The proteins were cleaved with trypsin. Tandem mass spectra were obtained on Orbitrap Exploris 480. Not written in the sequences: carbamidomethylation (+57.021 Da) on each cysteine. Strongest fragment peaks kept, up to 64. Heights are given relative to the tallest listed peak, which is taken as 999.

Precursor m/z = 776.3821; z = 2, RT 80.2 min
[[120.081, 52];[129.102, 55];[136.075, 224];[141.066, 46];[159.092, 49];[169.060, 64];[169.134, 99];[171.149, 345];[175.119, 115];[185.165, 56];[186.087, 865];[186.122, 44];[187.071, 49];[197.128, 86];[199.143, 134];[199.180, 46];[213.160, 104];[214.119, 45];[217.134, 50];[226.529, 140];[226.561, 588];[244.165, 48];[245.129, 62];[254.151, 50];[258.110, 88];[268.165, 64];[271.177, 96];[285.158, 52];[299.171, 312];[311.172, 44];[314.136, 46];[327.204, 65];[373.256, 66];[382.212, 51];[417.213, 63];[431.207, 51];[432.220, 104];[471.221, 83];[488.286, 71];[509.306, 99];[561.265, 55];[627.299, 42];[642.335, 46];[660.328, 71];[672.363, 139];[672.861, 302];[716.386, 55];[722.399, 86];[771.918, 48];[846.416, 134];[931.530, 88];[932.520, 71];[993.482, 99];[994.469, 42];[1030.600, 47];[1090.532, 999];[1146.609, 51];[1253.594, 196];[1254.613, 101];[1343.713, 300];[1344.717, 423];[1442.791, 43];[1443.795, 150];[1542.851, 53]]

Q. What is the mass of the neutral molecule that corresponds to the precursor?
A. A neutral mass of 1550.750 Da follows from (m/z − 1.00728) × 2.

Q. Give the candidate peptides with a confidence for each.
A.
#1 ANIYPFWVEGAER - firm, 99%

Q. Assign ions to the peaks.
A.
imm. F	120.081
imm. Y	136.075
imm. W	159.092
b2-NH3	169.060
y1	175.119
b2	186.087
int(EG)	187.071
int(PF-CO)	217.134
int(PF)	245.129
int(EGA)	258.110
a3	271.177
b3	299.171
int(PFW)	431.207
y4	432.220
y5	561.265
y10^2	627.299
y6	660.328
y7	846.416
y8	993.482
y9	1090.532
y10	1253.594
Probably co-isolated: VVGEANVLVVPTDVSKLDDVVR [z=3] - b2 199.143, y3 373.256, y4 488.286, y12 1343.713, y13 1442.791